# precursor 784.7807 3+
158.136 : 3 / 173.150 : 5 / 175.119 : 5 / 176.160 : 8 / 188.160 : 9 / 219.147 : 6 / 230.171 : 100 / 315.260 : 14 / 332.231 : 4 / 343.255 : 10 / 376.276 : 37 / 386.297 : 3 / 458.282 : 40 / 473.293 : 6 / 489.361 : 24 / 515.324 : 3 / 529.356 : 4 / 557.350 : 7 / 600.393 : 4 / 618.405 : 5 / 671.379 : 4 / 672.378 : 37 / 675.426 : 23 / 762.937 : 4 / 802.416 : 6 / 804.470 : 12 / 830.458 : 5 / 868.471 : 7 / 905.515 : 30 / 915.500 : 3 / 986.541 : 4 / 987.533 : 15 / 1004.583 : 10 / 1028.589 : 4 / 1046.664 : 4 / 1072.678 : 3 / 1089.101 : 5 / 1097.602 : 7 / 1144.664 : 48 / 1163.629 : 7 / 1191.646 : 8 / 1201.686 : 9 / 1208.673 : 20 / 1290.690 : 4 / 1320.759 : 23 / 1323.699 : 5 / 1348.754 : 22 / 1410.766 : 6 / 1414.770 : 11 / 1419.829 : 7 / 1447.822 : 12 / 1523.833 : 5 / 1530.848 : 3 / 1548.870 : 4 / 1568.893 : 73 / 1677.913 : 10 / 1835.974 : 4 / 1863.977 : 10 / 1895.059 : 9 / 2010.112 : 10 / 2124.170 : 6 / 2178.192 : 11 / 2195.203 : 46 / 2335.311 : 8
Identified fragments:
y1 376.276
y2 489.361
y3 618.405
y4 675.426
y5 804.470
y6 905.515
y7 1004.583
y9 1208.673
y10 1323.699
y13 1895.059
b1 343.255
b2 458.282
b3 557.350
b4 672.378
b5++ 515.324
b6 1144.664
b7 1201.686
b8 1348.754
b9 1447.822
b10 1548.870
b11 1677.913
b13 1863.977
y3-H2O 600.393
y9-NH3 1191.646
b10-H2O 1530.848
b11-H2O++ 830.458
a1 315.260
a3 529.356
a8 1320.759
a9 1419.829
a13 1835.974
DK(+229.16) internal 473.293
cleaved tag 230.171
Candidate sequences:
1. (+229.16)-IDVDK(+229.16)DGFVTEGELK(+229.16) | 0.99
PTMs: a TMT 6/10/11-plex tag on the N-terminus, a TMT 6/10/11-plex tag on K5 and a TMT 6/10/11-plex tag on K15
Elemental formula: C97[13C]12H177N20[15N]3O33
Theoretical neutral mass: 2351.3193 Da
Intensity explained: 65%
Protein match: Calumenin (CALU, A0A8I3S7P9)
Location: 85-99
Measured neutral mass: 2351.320 Da

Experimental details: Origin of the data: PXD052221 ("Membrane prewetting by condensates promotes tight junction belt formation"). Biological source: Canis lupus familiaris. The sample: strain: MDCK-II. The protease here was trypsin. For these measurements the instrument was Orbitrap Fusion Lumos.